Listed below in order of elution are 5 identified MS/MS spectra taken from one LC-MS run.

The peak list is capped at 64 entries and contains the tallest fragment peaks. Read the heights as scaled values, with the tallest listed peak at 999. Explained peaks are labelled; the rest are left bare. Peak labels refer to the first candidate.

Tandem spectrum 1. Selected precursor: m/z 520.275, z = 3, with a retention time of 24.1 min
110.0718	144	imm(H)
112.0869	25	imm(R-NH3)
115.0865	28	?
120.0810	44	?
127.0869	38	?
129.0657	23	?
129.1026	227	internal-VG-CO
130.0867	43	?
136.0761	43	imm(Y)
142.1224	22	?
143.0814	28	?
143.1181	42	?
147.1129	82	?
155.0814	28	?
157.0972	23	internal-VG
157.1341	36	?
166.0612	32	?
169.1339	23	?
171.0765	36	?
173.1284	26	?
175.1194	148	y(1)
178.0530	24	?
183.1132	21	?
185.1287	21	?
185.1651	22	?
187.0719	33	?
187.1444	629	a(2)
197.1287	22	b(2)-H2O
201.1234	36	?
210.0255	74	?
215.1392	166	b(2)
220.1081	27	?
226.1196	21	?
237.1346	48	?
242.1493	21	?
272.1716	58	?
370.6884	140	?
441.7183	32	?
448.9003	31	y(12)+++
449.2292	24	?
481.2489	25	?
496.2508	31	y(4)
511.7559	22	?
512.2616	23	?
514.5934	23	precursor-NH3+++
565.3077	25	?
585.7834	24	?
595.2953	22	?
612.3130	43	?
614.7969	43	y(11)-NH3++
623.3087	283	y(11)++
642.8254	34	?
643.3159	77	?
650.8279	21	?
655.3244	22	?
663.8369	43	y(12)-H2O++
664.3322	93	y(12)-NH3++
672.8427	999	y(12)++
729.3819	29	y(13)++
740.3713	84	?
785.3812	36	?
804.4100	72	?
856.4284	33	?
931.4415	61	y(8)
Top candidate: TIVGTRPSNHGTYR, probability 90%
Molecular formula: C66H107N23O21 | Stretches of unproven order: G4-R6, P7-H10, G11-Y13

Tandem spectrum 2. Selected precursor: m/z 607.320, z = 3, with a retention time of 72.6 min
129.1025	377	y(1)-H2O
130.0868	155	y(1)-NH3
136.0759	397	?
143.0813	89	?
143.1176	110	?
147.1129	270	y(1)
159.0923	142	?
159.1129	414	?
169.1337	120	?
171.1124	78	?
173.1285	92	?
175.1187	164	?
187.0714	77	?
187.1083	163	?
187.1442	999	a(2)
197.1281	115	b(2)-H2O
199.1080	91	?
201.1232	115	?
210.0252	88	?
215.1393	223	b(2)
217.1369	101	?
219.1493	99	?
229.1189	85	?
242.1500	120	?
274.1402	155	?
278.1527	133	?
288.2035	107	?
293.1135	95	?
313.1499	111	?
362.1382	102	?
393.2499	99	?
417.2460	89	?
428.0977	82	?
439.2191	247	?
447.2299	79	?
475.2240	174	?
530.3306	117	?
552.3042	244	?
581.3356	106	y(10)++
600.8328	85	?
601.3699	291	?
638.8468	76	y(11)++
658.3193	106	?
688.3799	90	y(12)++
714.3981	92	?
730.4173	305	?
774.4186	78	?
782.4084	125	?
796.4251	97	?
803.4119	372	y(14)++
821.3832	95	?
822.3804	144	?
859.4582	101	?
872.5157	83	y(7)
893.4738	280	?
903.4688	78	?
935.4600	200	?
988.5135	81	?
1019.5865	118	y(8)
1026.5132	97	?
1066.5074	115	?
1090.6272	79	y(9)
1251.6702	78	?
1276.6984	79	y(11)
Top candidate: TLDDVDAAFDKIQQLK, probability 99%
Molecular formula: C80H130N20O28 | Stretches of unproven order: T1-L2, D10-L15

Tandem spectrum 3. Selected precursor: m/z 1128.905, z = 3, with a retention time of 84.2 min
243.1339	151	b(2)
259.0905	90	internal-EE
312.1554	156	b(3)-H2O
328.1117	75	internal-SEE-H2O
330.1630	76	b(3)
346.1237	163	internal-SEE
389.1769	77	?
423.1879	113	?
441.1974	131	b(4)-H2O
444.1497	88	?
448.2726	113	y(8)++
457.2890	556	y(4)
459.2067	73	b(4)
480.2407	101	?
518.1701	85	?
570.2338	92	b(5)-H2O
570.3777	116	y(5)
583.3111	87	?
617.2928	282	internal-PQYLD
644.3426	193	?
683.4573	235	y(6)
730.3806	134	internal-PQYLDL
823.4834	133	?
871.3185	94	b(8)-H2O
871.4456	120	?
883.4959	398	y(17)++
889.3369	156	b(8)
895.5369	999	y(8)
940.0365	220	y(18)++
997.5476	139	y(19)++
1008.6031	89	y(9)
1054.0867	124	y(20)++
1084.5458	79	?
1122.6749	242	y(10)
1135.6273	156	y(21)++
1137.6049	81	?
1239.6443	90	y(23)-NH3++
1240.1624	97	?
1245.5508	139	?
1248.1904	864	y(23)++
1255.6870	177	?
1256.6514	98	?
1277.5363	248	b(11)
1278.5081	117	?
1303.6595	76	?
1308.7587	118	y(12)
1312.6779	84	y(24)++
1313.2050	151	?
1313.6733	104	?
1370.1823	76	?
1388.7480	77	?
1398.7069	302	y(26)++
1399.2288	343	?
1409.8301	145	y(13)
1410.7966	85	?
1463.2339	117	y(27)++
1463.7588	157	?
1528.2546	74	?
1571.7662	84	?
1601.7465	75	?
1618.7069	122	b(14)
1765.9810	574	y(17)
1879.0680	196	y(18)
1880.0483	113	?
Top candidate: ELSEEGDEPQYLDLPSTATSVNIPDLLPGRK via the M+1 peak, probability 85%
Molecular formula: C147H235N37O54 | Stretches of unproven order: E1-L2, G6-D7, P9-Q10, P15-A18, S20-V21, P24-D25, P28-K31

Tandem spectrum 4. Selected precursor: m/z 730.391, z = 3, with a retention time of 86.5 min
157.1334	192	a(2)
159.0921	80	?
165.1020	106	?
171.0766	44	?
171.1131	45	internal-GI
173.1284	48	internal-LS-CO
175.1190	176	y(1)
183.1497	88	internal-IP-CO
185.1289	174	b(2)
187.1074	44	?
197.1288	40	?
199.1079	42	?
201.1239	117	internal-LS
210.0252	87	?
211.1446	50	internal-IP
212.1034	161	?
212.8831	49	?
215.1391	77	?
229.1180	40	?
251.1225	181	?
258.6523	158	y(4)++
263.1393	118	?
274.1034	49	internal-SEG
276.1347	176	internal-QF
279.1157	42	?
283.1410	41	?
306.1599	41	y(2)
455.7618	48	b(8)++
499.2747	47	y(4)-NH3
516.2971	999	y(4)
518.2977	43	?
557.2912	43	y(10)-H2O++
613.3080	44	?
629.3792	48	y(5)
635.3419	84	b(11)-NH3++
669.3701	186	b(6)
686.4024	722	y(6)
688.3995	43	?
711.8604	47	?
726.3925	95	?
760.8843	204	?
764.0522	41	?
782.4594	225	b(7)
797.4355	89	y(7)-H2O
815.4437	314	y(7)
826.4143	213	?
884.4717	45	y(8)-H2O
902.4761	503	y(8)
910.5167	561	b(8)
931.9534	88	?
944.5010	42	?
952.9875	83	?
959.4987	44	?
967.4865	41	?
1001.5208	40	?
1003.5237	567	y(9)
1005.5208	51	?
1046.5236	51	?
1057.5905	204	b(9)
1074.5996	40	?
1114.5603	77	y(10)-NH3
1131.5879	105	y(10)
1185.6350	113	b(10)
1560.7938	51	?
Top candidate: ALLSHFLQFQTSEGIPIMR via the M+1 peak, probability 90%
Molecular formula: C100H158N26O27S | Stretches of unproven order: A1-L2, L3-F6, P16-I17

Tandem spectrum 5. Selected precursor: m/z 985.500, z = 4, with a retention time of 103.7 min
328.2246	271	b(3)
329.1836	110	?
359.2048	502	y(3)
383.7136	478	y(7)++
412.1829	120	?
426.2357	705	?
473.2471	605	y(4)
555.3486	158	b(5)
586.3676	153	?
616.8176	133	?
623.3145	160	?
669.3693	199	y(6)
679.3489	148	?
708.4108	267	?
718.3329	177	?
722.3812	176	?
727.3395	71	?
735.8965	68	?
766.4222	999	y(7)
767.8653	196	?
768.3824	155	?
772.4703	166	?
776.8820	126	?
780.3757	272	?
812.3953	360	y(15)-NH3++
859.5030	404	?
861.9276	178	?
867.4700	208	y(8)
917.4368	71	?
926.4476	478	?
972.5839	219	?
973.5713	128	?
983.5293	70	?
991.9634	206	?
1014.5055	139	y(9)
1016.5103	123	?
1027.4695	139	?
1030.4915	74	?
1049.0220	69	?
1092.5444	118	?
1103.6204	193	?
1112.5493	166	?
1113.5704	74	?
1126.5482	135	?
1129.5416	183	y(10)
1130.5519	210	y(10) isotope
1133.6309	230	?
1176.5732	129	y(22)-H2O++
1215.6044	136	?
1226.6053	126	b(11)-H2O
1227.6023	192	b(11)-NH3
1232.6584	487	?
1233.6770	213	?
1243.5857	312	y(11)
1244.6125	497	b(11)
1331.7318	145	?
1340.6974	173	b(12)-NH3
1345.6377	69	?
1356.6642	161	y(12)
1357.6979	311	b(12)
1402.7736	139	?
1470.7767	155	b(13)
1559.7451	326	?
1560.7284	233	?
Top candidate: TLILNPDNSFEILVDQSVVNSGNLLNDM[Oxidation]TPPVNPSR, probability 90%
Molecular formula: C170H276N46O59S | Stretches of unproven order: T1-I3, L4-N5, P6-E11, V14-L24, P31-V32, P34-R36

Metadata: Sample from Homo sapiens. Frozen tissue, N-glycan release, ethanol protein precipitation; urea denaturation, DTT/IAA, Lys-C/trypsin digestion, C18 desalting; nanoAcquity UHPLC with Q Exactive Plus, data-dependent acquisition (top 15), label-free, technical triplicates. Fragmentation was carried out by HCD.